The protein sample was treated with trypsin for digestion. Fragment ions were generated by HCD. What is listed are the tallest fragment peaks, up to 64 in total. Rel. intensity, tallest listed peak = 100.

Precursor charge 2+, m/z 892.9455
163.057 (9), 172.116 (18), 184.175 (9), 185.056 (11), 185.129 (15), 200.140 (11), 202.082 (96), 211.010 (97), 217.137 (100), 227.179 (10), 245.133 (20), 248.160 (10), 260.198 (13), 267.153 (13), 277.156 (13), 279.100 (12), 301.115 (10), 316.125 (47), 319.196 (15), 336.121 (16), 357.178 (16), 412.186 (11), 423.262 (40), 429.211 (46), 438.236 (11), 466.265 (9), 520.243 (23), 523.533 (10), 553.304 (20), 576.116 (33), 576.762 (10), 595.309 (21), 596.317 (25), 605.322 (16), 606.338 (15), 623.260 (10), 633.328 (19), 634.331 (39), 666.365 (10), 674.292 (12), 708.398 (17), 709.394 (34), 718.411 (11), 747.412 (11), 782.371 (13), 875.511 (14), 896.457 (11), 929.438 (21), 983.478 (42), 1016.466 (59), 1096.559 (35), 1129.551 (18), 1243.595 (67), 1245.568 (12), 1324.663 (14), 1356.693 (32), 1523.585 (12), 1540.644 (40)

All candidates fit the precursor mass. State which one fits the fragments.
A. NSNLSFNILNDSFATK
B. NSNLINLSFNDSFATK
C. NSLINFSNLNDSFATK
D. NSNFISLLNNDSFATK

Candidate B. Series b and y, matched ions: 9 for A, 13 for B, 7 for C and 7 for D.

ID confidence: secure, 99%
Fragment assignments: {"248.160": "y2", "319.196": "y3", "466.265": "y4", "553.304": "y5", "782.371": "y7", "929.438": "y8", "1016.466": "y9", "1129.551": "y10", "1243.595": "y11", "1356.693": "y12", "202.082": "b2", "316.125": "b3", "429.211": "b4", "185.056": "b2-NH3", "412.186": "b4-NH3"}